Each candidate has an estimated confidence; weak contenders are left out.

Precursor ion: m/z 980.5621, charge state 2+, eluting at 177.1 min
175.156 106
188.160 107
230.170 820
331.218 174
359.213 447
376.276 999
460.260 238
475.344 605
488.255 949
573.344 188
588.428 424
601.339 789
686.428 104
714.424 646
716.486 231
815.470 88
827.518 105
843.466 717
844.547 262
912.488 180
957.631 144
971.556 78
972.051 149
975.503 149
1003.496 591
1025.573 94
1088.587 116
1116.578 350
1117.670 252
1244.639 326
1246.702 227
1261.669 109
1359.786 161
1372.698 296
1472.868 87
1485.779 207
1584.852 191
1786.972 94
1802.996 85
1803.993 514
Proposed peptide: (+229.16)-EELLEC(+57.02)IQQLVK(+229.16)
Confidence in the match: firm, 99%
Other candidates: none
Chemical formula: C81[13C]8H152N18[15N]2O26S
Precursor error: -1.0 ppm
Intensity explained: 90%
Bond coverage: 11 of 11
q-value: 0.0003
Source protein: Branched-chain-amino-acid aminotransferase, cytosolic (BCAT1, P54687)
Protein positions: 135-146
Annotation: cleaved tag = 230.170 | a1 = 331.218 | b1 = 359.213 | y1 = 376.276 | a2 = 460.260 | y2 = 475.344 | b2 = 488.255 | a3 = 573.344 | y3 = 588.428 | b3 = 601.339 | a4 = 686.428 | b4 = 714.424 | y4 = 716.486 | a5 = 815.470 | y5-NH3 = 827.518 | b5 = 843.466 | y5 = 844.547 | y6 = 957.631 | parent-H2O++ = 971.556 | parent-NH3++ = 972.051 | a6 = 975.503 | b6 = 1003.496 | a7 = 1088.587 | b7 = 1116.578 | y7 = 1117.670 | b8 = 1244.639 | y8 = 1246.702 | y9 = 1359.786 | b9 = 1372.698 | y10 = 1472.868 | b10 = 1485.779 | b11 = 1584.852

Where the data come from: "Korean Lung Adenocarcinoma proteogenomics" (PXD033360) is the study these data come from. The sample was obtained from Homo sapiens. Conditions of this sample: material: lung tissue; clinical group: never-smoker lung adenocarcinoma without EGFR or ALK alteration; extract: tryptic peptides, high-pH reversed-phase fraction, global proteome; fraction: 12. Protease used: trypsin. Instrument used: Q Exactive. Fragmentation used: HCD.